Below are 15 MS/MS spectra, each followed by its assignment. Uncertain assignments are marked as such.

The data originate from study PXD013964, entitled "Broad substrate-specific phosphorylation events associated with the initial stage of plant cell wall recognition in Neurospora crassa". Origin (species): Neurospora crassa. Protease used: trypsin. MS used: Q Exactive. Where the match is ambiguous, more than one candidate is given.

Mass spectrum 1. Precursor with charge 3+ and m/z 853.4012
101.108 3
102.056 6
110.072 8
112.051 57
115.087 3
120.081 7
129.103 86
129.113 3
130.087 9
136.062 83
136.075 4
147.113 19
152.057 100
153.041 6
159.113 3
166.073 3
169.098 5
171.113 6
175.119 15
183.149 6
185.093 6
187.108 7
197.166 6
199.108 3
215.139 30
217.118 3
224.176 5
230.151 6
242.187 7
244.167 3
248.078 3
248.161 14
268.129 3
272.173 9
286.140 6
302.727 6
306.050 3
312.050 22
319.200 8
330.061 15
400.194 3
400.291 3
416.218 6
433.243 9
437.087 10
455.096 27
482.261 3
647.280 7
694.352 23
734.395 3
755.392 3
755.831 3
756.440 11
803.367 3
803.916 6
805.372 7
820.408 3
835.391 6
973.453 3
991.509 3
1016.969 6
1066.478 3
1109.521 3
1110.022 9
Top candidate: KLS(ph)VSGNNEQARDSGAETSINATK via the M+1 peak (prob. 25%); else KLSVSGNNEQARDS(ph)GAETSINATK via the M+1 peak (prob. 20%); else KLSVS(ph)GNNEQARDSGAETSINATK via the M+1 peak (prob. 15%); else KLSVSGNN(deam)EQARDS(ph)GAETSINATK (prob. 15%); else none of these (prob. 25%)
What each peak is, taking the likeliest candidate: 101.108 a1, 102.056 imm. E, 129.103 y1-H2O, 129.113 imm. R, 130.087 y1-NH3, 147.113 y1, 224.176 b2-H2O, 230.151 y2-H2O, 242.187 b2, 248.161 y2, 319.200 y3, 416.218 y4-NH3, 433.243 y4, 820.408 precursor-H3PO4+++, 973.453 y19-NH3++, 991.509 y10, 1016.969 y20-NH3++, 1109.521 y22-H3PO4++, 1110.022 y22-H3PO4++ isotope

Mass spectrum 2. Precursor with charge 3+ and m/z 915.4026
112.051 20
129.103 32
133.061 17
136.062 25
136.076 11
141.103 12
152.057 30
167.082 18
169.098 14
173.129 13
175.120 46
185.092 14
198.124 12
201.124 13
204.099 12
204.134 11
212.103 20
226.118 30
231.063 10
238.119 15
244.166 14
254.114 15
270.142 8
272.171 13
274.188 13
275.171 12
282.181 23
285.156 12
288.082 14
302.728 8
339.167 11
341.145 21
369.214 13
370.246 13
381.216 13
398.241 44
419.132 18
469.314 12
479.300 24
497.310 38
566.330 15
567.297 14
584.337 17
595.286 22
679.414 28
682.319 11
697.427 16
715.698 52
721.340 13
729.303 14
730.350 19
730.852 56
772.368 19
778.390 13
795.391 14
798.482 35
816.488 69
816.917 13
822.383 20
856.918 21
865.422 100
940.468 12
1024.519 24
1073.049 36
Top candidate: DDVSSATAVPSAT(ph)PNEAEVTETSEAGK via the M+1 peak (prob. 15%); else DDVS(ph)SATAVPSATPNEAEVTETSEAGK via the M+1 peak (prob. 15%); else DDVSS(ph)ATAVPSATPNEAEVTETSEAGK via the M+1 peak (prob. 10%); else DDVSSAT(ph)AVPSATPNEAEVTETSEAGK via the M+1 peak (prob. 5%); else none of these (prob. 55%)
Positional isomers that this scan does not fully resolve.
What each peak is, taking the likeliest candidate: 129.103 y1-H2O, 204.134 y2, 231.063 b2, 275.171 y3, 721.340 y7, 729.303 b8-H2O, 822.383 y8

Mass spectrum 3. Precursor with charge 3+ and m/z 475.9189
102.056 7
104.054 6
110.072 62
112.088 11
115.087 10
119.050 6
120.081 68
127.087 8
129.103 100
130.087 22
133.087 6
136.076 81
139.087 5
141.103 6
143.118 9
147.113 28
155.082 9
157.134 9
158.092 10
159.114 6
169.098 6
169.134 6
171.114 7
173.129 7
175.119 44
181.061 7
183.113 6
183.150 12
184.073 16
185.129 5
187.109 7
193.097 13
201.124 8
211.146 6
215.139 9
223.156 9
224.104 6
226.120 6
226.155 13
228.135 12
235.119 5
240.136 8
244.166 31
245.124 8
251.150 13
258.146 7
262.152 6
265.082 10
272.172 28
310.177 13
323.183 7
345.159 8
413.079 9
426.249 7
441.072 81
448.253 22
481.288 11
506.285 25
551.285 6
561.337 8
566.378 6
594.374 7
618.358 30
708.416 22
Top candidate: no reliable match

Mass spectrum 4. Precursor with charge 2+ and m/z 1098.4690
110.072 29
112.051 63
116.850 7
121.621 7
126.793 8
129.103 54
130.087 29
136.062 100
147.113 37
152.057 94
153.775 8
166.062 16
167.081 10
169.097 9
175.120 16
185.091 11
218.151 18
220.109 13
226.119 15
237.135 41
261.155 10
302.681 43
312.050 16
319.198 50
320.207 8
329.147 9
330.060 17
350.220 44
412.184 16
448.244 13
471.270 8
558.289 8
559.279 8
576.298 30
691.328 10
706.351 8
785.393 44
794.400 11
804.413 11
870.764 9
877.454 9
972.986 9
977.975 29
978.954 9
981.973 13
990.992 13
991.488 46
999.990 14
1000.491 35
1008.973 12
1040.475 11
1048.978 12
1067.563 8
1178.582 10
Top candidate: TGST(ph)T(ph)PSAGRSLDLDQETAK via the M+1 peak (prob. 10%); else T(ph)GSTT(ph)PSAGRSLDLDQETAK via the M+1 peak (prob. 10%); else T(ph)GSTTPS(ph)AGRSLDLDQETAK via the M+1 peak (prob. 10%); else T(ph)GSTTPSAGRS(ph)LDLDQETAK via the M+1 peak (prob. 10%); else none of these (prob. 60%)
Positional isomers that this scan does not fully resolve.
What each peak is, taking the likeliest candidate: 129.103 y1-H2O, 130.087 y1-NH3, 147.113 y1, 218.151 y2, 319.198 y3, 329.147 b4-H3PO4, 448.244 y4, 558.289 y5-H2O, 559.279 y5-NH3, 576.298 y5, 691.328 y6, 785.393 y15-H2O++, 794.400 y15++, 804.413 y7, 1048.978 precursor-H3PO4++

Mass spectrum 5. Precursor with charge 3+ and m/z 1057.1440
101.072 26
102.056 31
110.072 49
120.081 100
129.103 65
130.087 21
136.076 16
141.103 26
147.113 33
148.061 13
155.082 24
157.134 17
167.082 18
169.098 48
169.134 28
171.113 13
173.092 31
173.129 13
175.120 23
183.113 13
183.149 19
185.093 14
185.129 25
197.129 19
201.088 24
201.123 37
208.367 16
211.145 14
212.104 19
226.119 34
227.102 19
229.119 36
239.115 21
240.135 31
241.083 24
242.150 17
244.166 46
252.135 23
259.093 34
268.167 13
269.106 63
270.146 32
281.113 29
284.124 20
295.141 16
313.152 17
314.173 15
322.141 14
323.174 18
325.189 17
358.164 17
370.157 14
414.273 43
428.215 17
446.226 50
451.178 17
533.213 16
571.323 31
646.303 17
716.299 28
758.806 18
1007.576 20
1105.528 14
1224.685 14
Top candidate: MHTSPPHSSSSSLSTVDTANDS(ph)FTTVGPLK via the M+1 peak (prob. 10%); else MHTS(ph)PPHSSSSSLSTVDTANDSFTTVGPLK via the M+1 peak (prob. 10%); else MHTSPPHSSSSSLSTVDTANDSFT(ph)TVGPLK via the M+1 peak (prob. 10%); else MHTSPPHSSSSSLSTVDTANDSFTT(ph)VGPLK via the M+1 peak (prob. 5%); else none of these (prob. 65%)
Positional isomers that this scan does not fully resolve.
What each peak is, taking the likeliest candidate: 110.072 imm. H, 120.081 imm. F, 129.103 y1-H2O, 130.087 y1-NH3, 147.113 y1, 269.106 b2, 370.157 b3, 414.273 y4

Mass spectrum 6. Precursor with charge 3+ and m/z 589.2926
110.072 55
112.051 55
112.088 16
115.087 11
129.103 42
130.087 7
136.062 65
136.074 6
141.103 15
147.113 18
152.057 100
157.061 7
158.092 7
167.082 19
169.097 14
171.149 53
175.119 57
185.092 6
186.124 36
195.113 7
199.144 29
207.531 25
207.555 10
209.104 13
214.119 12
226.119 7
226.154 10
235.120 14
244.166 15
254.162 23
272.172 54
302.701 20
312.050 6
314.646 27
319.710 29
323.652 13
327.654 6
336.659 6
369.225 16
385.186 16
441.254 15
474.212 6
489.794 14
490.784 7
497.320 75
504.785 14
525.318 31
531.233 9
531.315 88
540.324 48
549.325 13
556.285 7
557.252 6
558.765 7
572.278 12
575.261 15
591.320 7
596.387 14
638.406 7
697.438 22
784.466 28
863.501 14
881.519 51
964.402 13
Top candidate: SS(ph)PTHTPPPSTVPRPK (prob. 60%); else SSPTHT(ph)PPPSTVPRPK (prob. 25%); else S(ph)SPTHTPPPSTVPRPK (prob. 10%)
Positional isomers that this scan does not fully resolve.
Protein's organism: Neurospora crassa
What each peak is, taking the likeliest candidate: 110.072 imm. H, 112.088 imm. R-NH3, 129.103 y1-H2O, 130.087 y1-NH3, 147.113 y1, 157.061 b2-H3PO4, 226.154 y2-H2O, 244.166 y2, 489.794 y9++, 497.320 y4, 596.387 y5, 697.438 y6, 784.466 y7, 863.501 y8-H2O, 881.519 y8, 964.402 b9-H2O

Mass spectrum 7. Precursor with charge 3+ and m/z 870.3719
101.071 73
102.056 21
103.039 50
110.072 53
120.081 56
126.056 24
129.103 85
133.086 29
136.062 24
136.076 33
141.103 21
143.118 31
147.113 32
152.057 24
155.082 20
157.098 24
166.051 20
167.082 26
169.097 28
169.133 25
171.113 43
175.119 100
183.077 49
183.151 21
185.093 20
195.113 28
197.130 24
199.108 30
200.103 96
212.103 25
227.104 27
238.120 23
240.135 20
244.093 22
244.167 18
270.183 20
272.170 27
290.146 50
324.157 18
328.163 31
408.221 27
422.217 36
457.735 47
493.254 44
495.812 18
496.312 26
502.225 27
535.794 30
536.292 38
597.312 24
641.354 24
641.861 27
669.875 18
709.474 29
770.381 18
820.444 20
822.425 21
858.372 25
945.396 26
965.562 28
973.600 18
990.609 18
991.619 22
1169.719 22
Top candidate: AAS(ph)PRPGSHAAYGSSWSGNNAPDDR via the M+1 peak (prob. 80%); else AASPRPGS(ph)HAAYGSSWSGNNAPDDR via the M+1 peak (prob. 10%)
Positional isomers that this scan does not fully resolve.
Protein's organism: Neurospora crassa
What each peak is, taking the likeliest candidate: 110.072 imm. H, 136.076 imm. Y, 175.119 y1, 212.103 b3-H3PO4, 290.146 y2, 422.217 b9-H3PO4++, 457.735 b10-H3PO4++, 493.254 b11-H3PO4++, 502.225 y4, 858.372 y8, 945.396 y9

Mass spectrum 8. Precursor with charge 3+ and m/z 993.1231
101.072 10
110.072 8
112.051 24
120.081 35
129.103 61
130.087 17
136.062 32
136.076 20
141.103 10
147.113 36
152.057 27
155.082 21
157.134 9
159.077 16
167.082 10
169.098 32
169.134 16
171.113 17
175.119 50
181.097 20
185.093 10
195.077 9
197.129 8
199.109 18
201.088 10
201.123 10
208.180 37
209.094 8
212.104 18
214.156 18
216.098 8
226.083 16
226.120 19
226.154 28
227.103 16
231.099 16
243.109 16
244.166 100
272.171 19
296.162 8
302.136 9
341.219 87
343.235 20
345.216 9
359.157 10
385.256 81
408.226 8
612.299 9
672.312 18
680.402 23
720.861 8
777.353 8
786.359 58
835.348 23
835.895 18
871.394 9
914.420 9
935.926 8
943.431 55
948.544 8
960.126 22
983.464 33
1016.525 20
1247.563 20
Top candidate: no peptide assigned

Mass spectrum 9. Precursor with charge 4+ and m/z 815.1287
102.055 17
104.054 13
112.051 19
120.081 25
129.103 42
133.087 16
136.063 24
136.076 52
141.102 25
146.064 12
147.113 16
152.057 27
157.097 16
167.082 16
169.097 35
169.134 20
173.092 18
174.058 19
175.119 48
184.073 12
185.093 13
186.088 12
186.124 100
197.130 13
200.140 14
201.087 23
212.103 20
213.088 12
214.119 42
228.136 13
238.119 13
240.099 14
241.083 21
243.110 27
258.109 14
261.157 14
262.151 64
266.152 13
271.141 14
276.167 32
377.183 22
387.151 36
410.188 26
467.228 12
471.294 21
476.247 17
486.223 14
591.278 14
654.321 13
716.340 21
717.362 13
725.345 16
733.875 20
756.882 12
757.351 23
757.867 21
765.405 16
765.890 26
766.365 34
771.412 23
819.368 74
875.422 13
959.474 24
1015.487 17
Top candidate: GVNQPSAPS(ph)APNLANASGEVVNSPVPMDVDSR via the M+1 peak (prob. 35%); else GVNQPSAPSAPNLANASGEVVNS(ph)PVPMDVDSR via the M+1 peak (prob. 30%); else GVNQPSAPSAPNLANAS(ph)GEVVNSPVPMDVDSR via the M+1 peak (prob. 10%); else none of these (prob. 25%)
Positional isomers that this scan does not fully resolve.
What each peak is, taking the likeliest candidate: 102.055 imm. E, 104.054 imm. M, 129.103 a2, 157.097 b2, 175.119 y1, 262.151 y2, 271.141 b3, 410.188 y7++, 476.247 y4, 591.278 y5, 654.321 b7, 819.368 y7, 1015.487 y9

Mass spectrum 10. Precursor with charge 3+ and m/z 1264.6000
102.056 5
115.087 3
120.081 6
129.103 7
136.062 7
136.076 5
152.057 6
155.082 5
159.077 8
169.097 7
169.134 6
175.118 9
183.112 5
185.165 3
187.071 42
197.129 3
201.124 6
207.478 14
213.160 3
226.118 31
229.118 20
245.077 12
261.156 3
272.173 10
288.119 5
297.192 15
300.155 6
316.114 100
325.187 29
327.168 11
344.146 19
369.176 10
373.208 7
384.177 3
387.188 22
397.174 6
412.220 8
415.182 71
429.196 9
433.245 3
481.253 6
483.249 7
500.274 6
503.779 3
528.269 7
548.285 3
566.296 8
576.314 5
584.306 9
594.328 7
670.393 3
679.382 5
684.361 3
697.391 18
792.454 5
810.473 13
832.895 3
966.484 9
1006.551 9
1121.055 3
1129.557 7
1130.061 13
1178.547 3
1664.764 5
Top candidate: ADEVIPGAVSTALLPQTPVAPESES(ph)EPSRPAT(ph)ATNK via the M+1 peak (prob. 10%); else ADEVIPGAVSTALLPQT(ph)PVAPESESEPSRPAT(ph)ATNK via the M+1 peak (prob. 10%); else ADEVIPGAVSTALLPQTPVAPESES(ph)EPS(ph)RPATATNK via the M+1 peak (prob. 5%); else ADEVIPGAVSTALLPQTPVAPES(ph)ESEPSRPAT(ph)ATNK via the M+1 peak (prob. 5%); else none of these (prob. 70%)
Positional isomers that this scan does not fully resolve.
What each peak is, taking the likeliest candidate: 102.056 imm. E, 129.103 y1-H2O, 159.077 a2, 187.071 b2, 226.118 internal-PGA, 261.156 y2, 288.119 a3, 316.114 b3, 325.187 internal-PGAV, 327.168 internal-PQT, 344.146 internal-DEV, 373.208 internal-STAL, 387.188 a4, 397.174 b4-H2O, 412.220 internal-PGAVS, 415.182 b4, 433.245 y4, 500.274 a5, 528.269 b5, 594.328 internal-PQTPVA, 684.361 y7-H3PO4, 1178.547 y22-H3PO4++

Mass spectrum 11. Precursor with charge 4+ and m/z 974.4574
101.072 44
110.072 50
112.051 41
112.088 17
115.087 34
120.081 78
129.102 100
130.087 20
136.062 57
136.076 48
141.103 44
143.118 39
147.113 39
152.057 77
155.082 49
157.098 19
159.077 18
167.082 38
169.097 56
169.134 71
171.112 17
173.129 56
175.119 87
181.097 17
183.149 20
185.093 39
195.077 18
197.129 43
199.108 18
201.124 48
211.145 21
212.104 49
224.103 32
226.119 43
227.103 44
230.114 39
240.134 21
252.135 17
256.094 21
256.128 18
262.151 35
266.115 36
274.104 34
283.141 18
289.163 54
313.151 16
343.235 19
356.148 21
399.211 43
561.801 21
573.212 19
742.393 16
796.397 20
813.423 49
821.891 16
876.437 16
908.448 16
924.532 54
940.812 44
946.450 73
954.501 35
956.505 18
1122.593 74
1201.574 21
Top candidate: GPGANSSRPTSSKGAATTNGVNGATNNTTNGDGARAGSSSSR via the M+2 peak (prob. 20%); else GTHAVYLALAAADPAPPS(ph)PNPMTPSPSPGTPGSSTTGPDK via the M+2 peak (prob. 10%); else GTHAVYLALAAADPAPPSPNPMTPS(ph)PSPGTPGSSTTGPDK via the M+2 peak (prob. 5%); else GTHAVYLALAAADPAPPSPNPMTPSPS(ph)PGTPGSSTTGPDK via the M+2 peak (prob. 5%); else none of these (prob. 60%)
What each peak is, taking the likeliest candidate: 112.088 imm. R-NH3, 155.082 b2, 175.119 y1, 212.104 b3, 262.151 y2, 283.141 b4

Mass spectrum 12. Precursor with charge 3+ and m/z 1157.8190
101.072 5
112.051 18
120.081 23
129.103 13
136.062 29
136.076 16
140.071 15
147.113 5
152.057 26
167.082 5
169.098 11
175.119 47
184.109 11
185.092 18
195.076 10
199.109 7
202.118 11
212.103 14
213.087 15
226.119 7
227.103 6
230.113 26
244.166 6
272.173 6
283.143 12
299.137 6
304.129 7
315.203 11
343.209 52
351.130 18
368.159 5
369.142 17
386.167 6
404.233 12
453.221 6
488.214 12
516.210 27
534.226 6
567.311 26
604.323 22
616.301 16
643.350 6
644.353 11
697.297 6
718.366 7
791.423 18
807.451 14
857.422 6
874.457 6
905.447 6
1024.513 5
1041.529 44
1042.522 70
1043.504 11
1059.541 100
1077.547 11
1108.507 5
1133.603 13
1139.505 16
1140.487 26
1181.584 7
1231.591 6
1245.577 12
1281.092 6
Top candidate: QTSSFYAPESQSDTDADDLT(ph)PTQPGART(ph)PAR via the M+1 peak (prob. 30%); else QTSSFY(ph)APESQSDTDADDLTPTQPGART(ph)PAR via the M+1 peak (prob. 5%); else QTSSFYAPESQS(ph)DTDADDLTPTQPGART(ph)PAR via the M+1 peak (prob. 5%); else QTSSFYAPES(ph)QSDTDADDLTPTQPGART(ph)PAR via the M+1 peak (prob. 5%); else none of these (prob. 55%)
Positional isomers that this scan does not fully resolve.
What each peak is, taking the likeliest candidate: 101.072 a1, 120.081 imm. F, 136.076 imm. Y, 175.119 y1, 202.118 a2, 212.103 b2-H2O, 213.087 b2-NH3, 226.119 internal-PGA, 230.113 b2, 299.137 b3-H2O, 343.209 y3, 386.167 b4-H2O, 404.233 y8-H3PO4++, 453.221 y8++, 567.311 y11-H3PO4++, 616.301 y11++, 807.451 y8-H3PO4, 1231.591 y11

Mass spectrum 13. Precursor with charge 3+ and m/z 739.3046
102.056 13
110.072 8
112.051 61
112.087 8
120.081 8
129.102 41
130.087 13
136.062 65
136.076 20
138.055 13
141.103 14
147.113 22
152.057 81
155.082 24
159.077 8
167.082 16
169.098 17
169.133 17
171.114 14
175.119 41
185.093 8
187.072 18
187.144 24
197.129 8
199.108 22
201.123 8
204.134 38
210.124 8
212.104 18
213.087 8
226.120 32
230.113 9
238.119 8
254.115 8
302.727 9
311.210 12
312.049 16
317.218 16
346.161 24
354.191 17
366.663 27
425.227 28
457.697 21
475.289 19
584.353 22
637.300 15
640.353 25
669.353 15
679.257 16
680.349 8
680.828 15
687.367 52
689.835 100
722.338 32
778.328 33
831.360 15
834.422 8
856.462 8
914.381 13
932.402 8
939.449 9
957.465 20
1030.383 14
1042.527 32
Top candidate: RNT(ph)ASS(ph)VATLSS(ph)NPDGTLGK (prob. 20%); else RNT(ph)ASS(ph)VATLS(ph)SNPDGTLGK (prob. 20%); else RNT(ph)ASS(ph)VAT(ph)LSSNPDGTLGK (prob. 15%); else RNT(ph)AS(ph)SVATLSS(ph)NPDGTLGK (prob. 10%); else none of these (prob. 35%)
Positional isomers that this scan does not fully resolve.
What each peak is, taking the likeliest candidate: 112.087 imm. R-NH3, 129.102 y1-H2O, 130.087 y1-NH3, 147.113 y1, 201.123 y4-NH3++, 204.134 y2, 317.218 y3, 354.191 b3-H3PO4, 425.227 b4-H3PO4, 475.289 y5, 669.353 y7-H2O, 679.257 b6-H3PO4, 687.367 y7, 778.328 b7-H3PO4, 957.465 y10-H3PO4, 1030.383 b9-H2O

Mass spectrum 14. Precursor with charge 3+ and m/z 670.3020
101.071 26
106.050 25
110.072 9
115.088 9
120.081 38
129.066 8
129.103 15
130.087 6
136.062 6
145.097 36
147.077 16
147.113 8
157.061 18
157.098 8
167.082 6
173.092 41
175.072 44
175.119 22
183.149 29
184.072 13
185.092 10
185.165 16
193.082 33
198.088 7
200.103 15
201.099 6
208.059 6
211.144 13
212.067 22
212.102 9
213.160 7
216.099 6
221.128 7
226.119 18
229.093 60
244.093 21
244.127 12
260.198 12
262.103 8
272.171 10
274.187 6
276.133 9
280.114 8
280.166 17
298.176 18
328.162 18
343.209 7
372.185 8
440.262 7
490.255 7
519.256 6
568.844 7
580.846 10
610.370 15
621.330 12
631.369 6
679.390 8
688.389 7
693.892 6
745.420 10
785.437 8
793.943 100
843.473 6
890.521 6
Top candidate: TAAQFSVSPSTFQS(ph)PISSS (prob. 40%); else TAAQFSVS(ph)PSTFQSPISSS (prob. 35%); else none of these (prob. 25%)
Positional isomers that this scan does not fully resolve.
What each peak is, taking the likeliest candidate: 101.071 imm. Q, 106.050 y1, 120.081 imm. F, 145.097 a2, 173.092 b2, 175.072 y2-H2O, 193.082 y2, 226.119 b3-H2O, 244.127 b3, 262.103 y3-H2O, 280.114 y3, 280.166 internal-PIS-H2O, 298.176 internal-PIS, 372.185 b4, 490.255 y5, 519.256 b5

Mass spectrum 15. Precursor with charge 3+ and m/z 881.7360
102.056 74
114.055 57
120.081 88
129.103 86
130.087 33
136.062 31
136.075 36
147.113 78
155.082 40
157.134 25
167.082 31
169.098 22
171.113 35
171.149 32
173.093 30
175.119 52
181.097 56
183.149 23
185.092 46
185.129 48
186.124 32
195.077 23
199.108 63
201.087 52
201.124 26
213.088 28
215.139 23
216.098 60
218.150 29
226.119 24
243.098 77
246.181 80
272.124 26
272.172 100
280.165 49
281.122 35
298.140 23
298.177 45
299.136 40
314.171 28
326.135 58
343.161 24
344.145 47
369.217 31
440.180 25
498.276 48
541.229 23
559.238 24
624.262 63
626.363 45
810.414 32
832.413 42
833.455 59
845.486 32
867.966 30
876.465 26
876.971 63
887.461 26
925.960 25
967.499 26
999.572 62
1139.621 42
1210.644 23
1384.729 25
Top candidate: EALTSPSPTNNGPSGPS(ph)PGLTSPHMK via the M+2 peak (prob. 15%); else EALTS(ph)PSPTNNGPSGPSPGLTSPHMK via the M+2 peak (prob. 10%); else EALTSPS(ph)PTNNGPSGPSPGLTSPHMK via the M+2 peak (prob. 10%); else none of these (prob. 65%)
Positional isomers that this scan does not fully resolve.
What each peak is, taking the likeliest candidate: 102.056 a1, 129.103 y1-H2O, 130.087 y1-NH3, 147.113 y1, 173.093 a2, 201.087 b2, 314.171 b3, 559.238 y10-NH3++, 967.499 y9